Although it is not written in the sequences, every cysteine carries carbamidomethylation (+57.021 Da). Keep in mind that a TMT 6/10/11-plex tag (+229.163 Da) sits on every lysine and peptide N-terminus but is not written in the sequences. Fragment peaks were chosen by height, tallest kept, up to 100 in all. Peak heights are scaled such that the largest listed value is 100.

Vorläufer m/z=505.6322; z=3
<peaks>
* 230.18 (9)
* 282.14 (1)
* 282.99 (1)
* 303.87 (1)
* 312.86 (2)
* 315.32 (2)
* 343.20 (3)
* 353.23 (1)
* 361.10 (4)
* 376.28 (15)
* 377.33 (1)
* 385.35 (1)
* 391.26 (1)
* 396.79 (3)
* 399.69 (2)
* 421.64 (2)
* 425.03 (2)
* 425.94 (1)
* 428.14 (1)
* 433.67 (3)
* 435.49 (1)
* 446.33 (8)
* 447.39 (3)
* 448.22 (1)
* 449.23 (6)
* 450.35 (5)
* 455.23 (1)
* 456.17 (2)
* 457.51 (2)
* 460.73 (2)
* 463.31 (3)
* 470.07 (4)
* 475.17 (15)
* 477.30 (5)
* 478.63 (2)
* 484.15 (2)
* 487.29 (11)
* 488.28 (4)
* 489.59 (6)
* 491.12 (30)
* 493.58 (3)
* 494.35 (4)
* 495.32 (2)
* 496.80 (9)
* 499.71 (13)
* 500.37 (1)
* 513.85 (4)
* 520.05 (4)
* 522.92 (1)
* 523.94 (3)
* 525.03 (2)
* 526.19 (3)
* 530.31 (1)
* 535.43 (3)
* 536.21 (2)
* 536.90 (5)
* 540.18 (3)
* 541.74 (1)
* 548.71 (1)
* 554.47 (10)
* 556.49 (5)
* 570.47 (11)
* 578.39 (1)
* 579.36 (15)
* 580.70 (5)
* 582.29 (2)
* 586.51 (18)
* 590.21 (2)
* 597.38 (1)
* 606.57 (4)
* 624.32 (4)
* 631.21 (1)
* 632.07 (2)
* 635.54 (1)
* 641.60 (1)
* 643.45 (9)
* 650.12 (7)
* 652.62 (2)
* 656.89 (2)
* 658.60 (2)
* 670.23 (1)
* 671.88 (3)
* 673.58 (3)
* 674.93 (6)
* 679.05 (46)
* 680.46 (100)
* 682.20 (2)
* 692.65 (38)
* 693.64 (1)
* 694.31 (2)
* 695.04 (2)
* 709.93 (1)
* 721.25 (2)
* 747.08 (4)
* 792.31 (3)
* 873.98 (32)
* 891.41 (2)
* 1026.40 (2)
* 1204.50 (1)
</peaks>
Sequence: LCFIQFTK
Certainty: fairly high, 90%
Formula: C66[13C]8H117N13[15N]2O16S; Monoisotopic mass: 1513.8733 Da; Error: +1.0 ppm; Matched intensity: 16%; Cleavages seen: 4 of 7; Organism: Mus musculus; Neutral mass: 1513.875 Da; Order taken from the database: C2-Q5
Matched peaks: y1 376.28 | y2 477.30 | y3 624.32 | y7(2+) 586.51 | b1 343.20 | b5 891.41 | b5(2+) 446.33 | b7(2+) 570.47 | a2 475.17 | p-H2O(3+) 499.71 | y1 iso1 377.33

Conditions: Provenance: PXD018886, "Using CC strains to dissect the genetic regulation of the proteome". The sample analysed here came from Mus musculus. Experimental condition: material: liver; strain: Collaborative Cross inbred strains (mixed); mixed: 10 Collaborative Cross mice of both sexes plus pooled reference channel. The proteins were cleaved with trypsin. Acquisition details: instrument Orbitrap Fusion Lumos, fragmentation CID. Low-resolution MS/MS; allow 0.5 m/z on fragment masses.